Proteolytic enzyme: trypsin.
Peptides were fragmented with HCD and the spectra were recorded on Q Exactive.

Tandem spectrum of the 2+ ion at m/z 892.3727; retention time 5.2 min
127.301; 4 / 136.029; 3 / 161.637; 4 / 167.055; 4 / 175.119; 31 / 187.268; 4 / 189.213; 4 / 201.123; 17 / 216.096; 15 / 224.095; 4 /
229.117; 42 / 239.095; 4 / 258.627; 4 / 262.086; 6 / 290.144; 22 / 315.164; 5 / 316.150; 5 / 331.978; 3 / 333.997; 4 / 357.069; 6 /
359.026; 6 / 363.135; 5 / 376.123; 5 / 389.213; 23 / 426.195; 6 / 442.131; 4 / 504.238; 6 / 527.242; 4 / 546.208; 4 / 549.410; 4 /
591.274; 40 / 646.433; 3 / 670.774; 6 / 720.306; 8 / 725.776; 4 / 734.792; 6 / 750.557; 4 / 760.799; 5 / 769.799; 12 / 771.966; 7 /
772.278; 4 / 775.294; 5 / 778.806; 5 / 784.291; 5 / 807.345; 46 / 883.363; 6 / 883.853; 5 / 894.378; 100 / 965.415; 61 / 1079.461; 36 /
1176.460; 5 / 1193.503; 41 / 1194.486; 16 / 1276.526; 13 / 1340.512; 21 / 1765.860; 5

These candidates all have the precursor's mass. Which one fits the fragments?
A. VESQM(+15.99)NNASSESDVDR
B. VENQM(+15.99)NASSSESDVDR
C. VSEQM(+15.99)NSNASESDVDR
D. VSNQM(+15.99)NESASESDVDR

A, which is VESQM(+15.99)NNASSESDVDR.

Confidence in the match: 99%
Fragment ions: 175.12 y1+, 201.12 a2+, 216.10 internal SQ, 229.12 b2+, 262.09 internal M(+15.99)N, 290.14 y2+, 316.15 b3+, 363.14 internal SQM(+15.99), 389.21 y3+, 426.20 b4-H2O+, 504.24 y4+, 527.24 b5-CH4SO+, 591.27 y5+, 670.77 y12++, 720.31 y6+, 734.79 y13++, 769.80 y14-NH3++, 807.35 y7+, 883.36 prec-H2O++, 883.85 prec-NH3++, 894.38 y8+, 965.42 y9+, 1079.46 y10+, 1176.46 b11-NH3+, 1193.50 y11+, 1340.51 y12+